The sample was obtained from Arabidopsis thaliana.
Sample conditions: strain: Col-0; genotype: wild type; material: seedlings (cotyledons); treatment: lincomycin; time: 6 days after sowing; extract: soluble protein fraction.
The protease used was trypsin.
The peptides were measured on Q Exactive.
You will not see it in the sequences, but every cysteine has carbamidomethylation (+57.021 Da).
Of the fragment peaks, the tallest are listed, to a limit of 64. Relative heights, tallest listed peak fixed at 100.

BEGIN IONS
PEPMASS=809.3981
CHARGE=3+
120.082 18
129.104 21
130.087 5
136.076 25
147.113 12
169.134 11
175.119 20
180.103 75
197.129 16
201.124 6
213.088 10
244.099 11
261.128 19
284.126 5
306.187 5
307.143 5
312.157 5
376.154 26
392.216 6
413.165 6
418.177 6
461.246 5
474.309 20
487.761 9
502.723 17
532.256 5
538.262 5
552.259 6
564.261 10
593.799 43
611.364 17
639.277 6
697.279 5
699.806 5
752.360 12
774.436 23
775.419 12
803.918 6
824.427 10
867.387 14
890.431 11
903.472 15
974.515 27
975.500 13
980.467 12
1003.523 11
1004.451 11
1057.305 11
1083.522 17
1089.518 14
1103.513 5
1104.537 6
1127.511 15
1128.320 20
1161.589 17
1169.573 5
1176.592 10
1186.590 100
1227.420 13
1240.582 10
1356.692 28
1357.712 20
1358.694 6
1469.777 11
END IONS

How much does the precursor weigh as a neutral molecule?
M = (m/z − 1.00728) × 3 = 2425.172 Da.

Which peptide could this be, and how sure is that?
LM[Oxidation]DIDSEHLGIPDAEYHSIVR
Certainty: 0.99

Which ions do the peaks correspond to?
ion	m/z
imm. Y	136.076
y1	175.119
b2-64	197.129
int. SI	201.124
int. PD	213.088
b2	261.128
int. PDA	284.126
y5(2+)	306.187
b3-64	312.157
b3	376.154
int. PDAE	413.165
y4	474.309
y8(2+)	487.761
b10(2+)	564.261
y10(2+)	593.799
y5	611.364
y6	774.436
y14(2+)	803.918
y7	903.472
y8	974.515
y19(2+)	1083.522
y9	1089.518
b10	1127.511
y10-17	1169.573
b11-64	1176.592
y10	1186.590
b11	1240.582
y12	1356.692
y13	1469.777

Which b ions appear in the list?
b2, b3, b10 and b11.